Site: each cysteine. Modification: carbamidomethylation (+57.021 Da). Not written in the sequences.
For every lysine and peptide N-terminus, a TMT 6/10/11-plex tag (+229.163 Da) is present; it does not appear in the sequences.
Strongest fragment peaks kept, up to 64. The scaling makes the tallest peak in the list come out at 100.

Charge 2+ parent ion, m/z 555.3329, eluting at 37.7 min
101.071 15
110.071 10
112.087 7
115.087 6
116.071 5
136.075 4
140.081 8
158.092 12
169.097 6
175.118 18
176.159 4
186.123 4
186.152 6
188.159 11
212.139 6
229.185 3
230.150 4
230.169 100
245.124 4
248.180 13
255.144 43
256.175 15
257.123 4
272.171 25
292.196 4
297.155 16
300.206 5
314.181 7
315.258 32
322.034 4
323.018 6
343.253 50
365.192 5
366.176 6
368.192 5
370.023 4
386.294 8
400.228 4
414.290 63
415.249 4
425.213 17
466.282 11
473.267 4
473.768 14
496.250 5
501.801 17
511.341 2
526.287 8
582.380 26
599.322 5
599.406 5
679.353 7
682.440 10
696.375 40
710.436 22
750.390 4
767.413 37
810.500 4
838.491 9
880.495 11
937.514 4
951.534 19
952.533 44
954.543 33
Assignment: LAPAQQPR
Confidence: almost certain, 99%
Monoisotopic mass: 1108.6556 Da
Explained intensity: 65%
Measured neutral mass: 1108.651 Da
Peaks accounted for:
101.071 15 Q immonium
110.071 10 ?
112.087 7 R-NH3 immonium
115.087 6 ?
116.071 5 ?
136.075 4 ?
140.081 8 ?
158.092 12 y1-NH3
169.097 6 int. AP
175.118 18 y1
176.159 4 ?
186.123 4 ?
186.152 6 ?
188.159 11 ?
212.139 6 ?
229.185 3 ?
230.150 4 ?
230.169 100 tag ion
245.124 4 ?
248.180 13 ?
255.144 43 y2-NH3
256.175 15 ?
257.123 4 int. QQ
272.171 25 y2
292.196 4 ?
297.155 16 int. PAQ
300.206 5 ?
314.181 7 ?
315.258 32 a1
322.034 4 ?
323.018 6 ?
343.253 50 b1
365.192 5 ?
366.176 6 ?
368.192 5 int. APAQ
370.023 4 ?
386.294 8 a2
400.228 4 y3
414.290 63 b2
415.249 4 ?
425.213 17 int. PAQQ
466.282 11 ?
473.267 4 ?
473.768 14 ?
496.250 5 ?
501.801 17 ?
511.341 2 b3
526.287 8 ?
582.380 26 b4
599.322 5 y5
599.406 5 ?
679.353 7 y6-NH3
682.440 10 a5
696.375 40 y6
710.436 22 b5
750.390 4 y7-NH3
767.413 37 y7
810.500 4 a6
838.491 9 b6
880.495 11 ?
937.514 4 ?
951.534 19 ?
952.533 44 ?
954.543 33 ?

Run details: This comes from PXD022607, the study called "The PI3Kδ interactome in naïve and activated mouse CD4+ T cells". The sample comes from Mus musculus. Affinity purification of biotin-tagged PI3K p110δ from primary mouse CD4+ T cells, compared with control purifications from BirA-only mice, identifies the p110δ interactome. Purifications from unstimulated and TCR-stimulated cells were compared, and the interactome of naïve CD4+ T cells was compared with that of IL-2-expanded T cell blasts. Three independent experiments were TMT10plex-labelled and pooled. Sample conditions: material: CD4+ T cell blasts; extract: streptavidin affinity purification; mixed: p110δ-AviTag vs control pull-down, unstimulated vs TCR-stimulated. Enzymatic digestion was performed using trypsin. Tandem mass spectra were obtained on Q Exactive Plus by means of HCD fragmentation.